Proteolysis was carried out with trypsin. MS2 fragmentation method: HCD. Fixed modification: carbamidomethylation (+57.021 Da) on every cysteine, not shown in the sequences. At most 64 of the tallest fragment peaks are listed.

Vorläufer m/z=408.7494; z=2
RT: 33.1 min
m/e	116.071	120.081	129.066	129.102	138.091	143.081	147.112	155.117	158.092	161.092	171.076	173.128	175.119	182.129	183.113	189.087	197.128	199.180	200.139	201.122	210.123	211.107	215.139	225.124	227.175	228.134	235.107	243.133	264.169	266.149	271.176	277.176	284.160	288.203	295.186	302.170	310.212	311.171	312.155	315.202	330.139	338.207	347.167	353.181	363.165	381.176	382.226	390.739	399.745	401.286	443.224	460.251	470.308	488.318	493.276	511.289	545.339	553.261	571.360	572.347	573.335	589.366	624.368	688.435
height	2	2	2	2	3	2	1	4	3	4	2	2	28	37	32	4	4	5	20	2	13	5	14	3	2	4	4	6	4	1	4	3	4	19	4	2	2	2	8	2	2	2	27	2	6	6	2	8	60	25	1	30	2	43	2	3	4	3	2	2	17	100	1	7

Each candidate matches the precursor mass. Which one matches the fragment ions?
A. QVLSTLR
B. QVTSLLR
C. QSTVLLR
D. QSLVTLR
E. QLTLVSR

(B)

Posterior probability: 99%
What each peak is: 158.092: y1-NH3, 161.092: int. TS-CO, 171.076: int. TS-H2O, 173.128: int. VT-CO, 175.119: y1, 183.113: int. VT-H2O, 189.087: int. TS, 199.180: int. LL-CO, 200.139: a2, 201.122: int. VT, 210.123: b2-H2O, 211.107: b2-NH3, 227.175: int. LL, 228.134: b2, 271.176: y2-NH3, 284.160: int. TSL-H2O, 288.203: y2, 295.186: y5++, 302.170: int. TSL, 311.171: b3-H2O, 312.155: b3-NH3, 399.745: parent-H2O++, 401.286: y3, 470.308: y4-H2O, 488.318: y4, 511.289: b5-H2O, 571.360: y5-H2O, 589.366: y5, 624.368: b6-H2O, 688.435: y6